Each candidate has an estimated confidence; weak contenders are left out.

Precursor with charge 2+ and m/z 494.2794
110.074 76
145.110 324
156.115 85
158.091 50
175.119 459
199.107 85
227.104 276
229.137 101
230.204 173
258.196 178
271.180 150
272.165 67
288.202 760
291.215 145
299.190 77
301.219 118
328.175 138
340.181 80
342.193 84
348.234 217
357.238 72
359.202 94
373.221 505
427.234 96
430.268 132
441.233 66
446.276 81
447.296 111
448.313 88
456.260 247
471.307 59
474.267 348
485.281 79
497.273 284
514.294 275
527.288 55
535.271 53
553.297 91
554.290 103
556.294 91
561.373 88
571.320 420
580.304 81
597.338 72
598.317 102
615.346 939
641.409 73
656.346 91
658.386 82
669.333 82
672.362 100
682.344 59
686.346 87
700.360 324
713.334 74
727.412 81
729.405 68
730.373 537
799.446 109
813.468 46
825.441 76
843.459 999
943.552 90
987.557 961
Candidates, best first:
  (itraq4)-LDTPEIR (99%)
Mods: an iTRAQ 4-plex tag on the N-terminus
Monoisotopic mass: 986.5518 Da
Precursor error: -7.7 ppm
Explained intensity: 62%
Cleavages seen: 6 of 6
Observed mass: 986.544 Da
Residues whose order the peaks leave open: none
Explained peaks:
110.074 76 ?
145.110 324 cleaved tag
156.115 85 ?
158.091 50 y1-NH3
175.119 459 y1
199.107 85 internal-TP
227.104 276 internal-PE
229.137 101 ?
230.204 173 ?
258.196 178 b1
271.180 150 y2-NH3
272.165 67 ?
288.202 760 y2
291.215 145 ?
299.190 77 ?
301.219 118 ?
328.175 138 ?
340.181 80 ?
342.193 84 ?
348.234 217 ?
357.238 72 ?
359.202 94 ?
373.221 505 b2
427.234 96 ?
430.268 132 ?
441.233 66 internal-TPEI
446.276 81 a3
447.296 111 ?
448.313 88 ?
456.260 247 b3-H2O
471.307 59 ?
474.267 348 b3
485.281 79 parent-H2O^2
497.273 284 y4-NH3
514.294 275 y4
527.288 55 ?
535.271 53 ?
553.297 91 ?
554.290 103 ?
556.294 91 ?
561.373 88 ?
571.320 420 b4
580.304 81 ?
597.338 72 y5-H2O
598.317 102 y5-NH3
615.346 939 y5
641.409 73 ?
656.346 91 ?
658.386 82 ?
669.333 82 ?
672.362 100 ?
682.344 59 b5-H2O
686.346 87 ?
700.360 324 b5
713.334 74 ?
727.412 81 ?
729.405 68 ?
730.373 537 y6
799.446 109 ?
813.468 46 ?
825.441 76 ?
843.459 999 ?
943.552 90 ?
987.557 961 parent

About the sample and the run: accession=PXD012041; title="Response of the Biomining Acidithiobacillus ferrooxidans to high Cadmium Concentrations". The sample under study is from Acidithiobacillus ferrooxidans ATCC 53993. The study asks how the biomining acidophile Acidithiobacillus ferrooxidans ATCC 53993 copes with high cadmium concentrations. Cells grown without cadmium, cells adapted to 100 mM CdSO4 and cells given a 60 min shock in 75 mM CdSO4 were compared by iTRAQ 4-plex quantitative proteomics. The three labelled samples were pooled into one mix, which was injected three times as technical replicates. Conditions of this sample: strain: ATCC 53993; material: cells; itraq mix: control (114), adapted to 100 mM CdSO4 (115), 60 min shock in 75 mM CdSO4 (116). Enzymatic digestion was performed using trypsin. Which instrument? TripleTOF 5600.